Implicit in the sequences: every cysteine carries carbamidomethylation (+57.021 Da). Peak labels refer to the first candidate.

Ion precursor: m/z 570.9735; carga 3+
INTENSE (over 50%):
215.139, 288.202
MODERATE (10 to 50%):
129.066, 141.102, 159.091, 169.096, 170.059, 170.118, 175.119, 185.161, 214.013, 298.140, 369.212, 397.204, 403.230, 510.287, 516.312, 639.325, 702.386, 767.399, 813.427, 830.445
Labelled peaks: [(175.119, "y1"), (288.202, "y2"), (403.230, "y3"), (516.312, "y4"), (702.386, "y5"), (830.445, "y6"), (639.325, "b6"), (813.427, "y6-17"), (215.139, "a2"), (141.102, "internal PA-28"), (169.096, "internal PA"), (298.140, "internal PAE"), (397.204, "internal PAEV"), (510.287, "internal PAEVL"), (159.091, "immonium W")]
Interpretation: EIPAEVLEQWLDLR 0.99
Mods: none
Elemental formula: C78H123N19O24
Cleavages seen: 7 of 13
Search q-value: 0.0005
Species: Aspergillus brasiliensis
Order not shown by the fragments: E1-V6, L7-E8

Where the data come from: The sample was taken from Aspergillus brasiliensis CBS 101740. Sample details: strain: CBS 101740; material: conidia; treatment: pulsed light; dose: 1.24 J/cm2. Digestion protease: trypsin. MS used: Q Exactive HF.